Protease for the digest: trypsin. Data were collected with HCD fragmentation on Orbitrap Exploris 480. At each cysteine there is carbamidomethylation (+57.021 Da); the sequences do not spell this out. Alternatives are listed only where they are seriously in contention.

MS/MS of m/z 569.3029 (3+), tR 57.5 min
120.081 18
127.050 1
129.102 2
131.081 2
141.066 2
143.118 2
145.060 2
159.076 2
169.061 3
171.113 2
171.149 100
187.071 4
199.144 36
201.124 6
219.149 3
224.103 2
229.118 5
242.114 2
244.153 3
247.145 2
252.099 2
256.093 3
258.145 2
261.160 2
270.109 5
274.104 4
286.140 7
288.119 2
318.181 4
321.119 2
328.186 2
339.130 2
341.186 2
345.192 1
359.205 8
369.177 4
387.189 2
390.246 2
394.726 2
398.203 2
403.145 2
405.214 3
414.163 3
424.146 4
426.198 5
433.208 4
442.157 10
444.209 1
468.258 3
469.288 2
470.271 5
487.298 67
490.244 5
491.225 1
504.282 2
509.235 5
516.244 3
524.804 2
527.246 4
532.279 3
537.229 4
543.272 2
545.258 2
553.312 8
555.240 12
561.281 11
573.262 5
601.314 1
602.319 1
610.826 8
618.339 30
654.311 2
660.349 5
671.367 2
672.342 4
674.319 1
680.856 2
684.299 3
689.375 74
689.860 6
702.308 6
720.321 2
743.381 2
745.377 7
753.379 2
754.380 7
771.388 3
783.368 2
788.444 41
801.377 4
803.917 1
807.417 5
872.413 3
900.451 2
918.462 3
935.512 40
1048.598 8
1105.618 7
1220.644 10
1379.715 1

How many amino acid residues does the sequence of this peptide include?
It contains 16 residues.

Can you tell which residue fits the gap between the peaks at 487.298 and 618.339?
Measured gap 131.041 versus residue mass 131.040: a match to methionine (M).

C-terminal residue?
K, that is, lysine.

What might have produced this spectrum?
1. VVEGTN(+0.98)GLFVAMPSRK [very high]

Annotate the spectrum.
120.08	imm. F
129.10	y1-H2O+
131.08	int GT-CO
141.07	int GT-H2O
143.12	int GL-CO
159.08	int GT
169.06	int EG-H2O
171.11	int GL
171.15	a2+
187.07	int EG
199.14	b2+
201.12	int VE-CO
219.15	int FV-CO
229.12	int VE
244.15	y4++
247.15	int FV
256.09	int GTN(+0.98)-H2O
261.16	int LF
270.11	int EGT-H2O
274.10	int GTN(+0.98)
286.14	int VEG
288.12	int EGT
318.18	int GLF
328.19	b3+
345.19	y6++
387.19	int VEGT
390.25	y3+
394.73	y7++
403.15	int EGTN(+0.98)
433.21	int N(+0.98)GLF
468.26	y8++
469.29	y4-H2O+
470.27	y4-NH3+
487.30	y4+
524.80	y9++
553.31	y10++
601.31	y5-NH3+
610.83	y11++
618.34	y5+
671.37	y6-H2O+
680.86	y13-H2O++
689.38	y6+
689.86	y13++
745.38	y14-H2O++
753.38	b8-H2O+
754.38	y14++
771.39	b8+
788.44	y7+
803.92	y15++
900.45	b9-H2O+
918.46	b9+
935.51	y8+
1048.60	y9+
1105.62	y10+
1220.64	y11+